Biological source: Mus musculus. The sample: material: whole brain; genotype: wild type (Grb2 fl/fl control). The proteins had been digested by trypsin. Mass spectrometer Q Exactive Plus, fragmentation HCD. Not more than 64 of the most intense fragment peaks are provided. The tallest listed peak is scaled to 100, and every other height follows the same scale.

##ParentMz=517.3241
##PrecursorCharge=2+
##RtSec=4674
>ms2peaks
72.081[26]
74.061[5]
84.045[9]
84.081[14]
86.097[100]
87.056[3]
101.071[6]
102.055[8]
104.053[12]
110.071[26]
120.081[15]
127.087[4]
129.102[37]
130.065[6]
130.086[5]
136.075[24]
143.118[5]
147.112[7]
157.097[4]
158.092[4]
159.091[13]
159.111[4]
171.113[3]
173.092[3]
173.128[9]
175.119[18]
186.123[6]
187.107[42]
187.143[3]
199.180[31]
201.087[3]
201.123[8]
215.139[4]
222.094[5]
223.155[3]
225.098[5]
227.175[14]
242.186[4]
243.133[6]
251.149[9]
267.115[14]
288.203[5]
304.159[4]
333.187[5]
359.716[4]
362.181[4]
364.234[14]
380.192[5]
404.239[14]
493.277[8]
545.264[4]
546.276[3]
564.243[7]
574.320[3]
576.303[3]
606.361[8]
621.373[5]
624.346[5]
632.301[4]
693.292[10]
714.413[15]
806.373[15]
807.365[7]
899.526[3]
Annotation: 84.045: immonium E-H2O, 84.081: immonium K-NH3, 86.097: immonium L/I, 102.055: immonium E, 110.071: immonium H, 187.107: y2, 199.180: a2, 227.175: b2, 362.181: internal-HLE-H2O, 364.234: b3, 380.192: internal-HLE, 404.239: y7++, 493.277: internal-IHLE, 606.361: b5
Best hit: LIHLEIKPA, 0.85
Modified residues: none
Calculated mass: 1032.6332 Da
Error: +0.5 ppm
Backbone bonds with an ion: 4 of 8
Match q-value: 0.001
Termini: one end was not made by the enzyme
Stretches of unproven order: L4-E5, I6-K7, P8-A9